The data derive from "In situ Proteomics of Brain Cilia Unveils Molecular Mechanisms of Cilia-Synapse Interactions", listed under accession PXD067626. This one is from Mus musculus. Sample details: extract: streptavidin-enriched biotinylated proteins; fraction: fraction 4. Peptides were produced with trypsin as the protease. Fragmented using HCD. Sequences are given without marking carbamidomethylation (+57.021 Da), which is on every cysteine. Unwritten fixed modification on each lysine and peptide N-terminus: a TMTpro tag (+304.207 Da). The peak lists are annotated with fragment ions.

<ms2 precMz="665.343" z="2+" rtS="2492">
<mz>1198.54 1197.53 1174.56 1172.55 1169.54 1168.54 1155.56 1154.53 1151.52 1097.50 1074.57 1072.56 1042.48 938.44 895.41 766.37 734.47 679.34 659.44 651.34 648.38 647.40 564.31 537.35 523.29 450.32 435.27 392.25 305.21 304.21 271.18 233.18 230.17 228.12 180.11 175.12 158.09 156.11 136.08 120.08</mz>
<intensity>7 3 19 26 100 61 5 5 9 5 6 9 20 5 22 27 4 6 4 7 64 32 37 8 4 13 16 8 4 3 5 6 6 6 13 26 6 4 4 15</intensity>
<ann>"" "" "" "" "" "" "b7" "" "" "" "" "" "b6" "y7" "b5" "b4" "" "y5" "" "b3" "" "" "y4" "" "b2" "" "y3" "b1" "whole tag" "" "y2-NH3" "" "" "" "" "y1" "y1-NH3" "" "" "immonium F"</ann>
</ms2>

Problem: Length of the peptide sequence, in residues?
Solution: Its length is 8 residues.

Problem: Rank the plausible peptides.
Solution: SMQDEFIR - almost certain, 99%

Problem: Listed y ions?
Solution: y1, y3, y4, y5 and y7.

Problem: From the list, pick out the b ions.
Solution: b1, b2, b3, b4, b5, b6 and b7.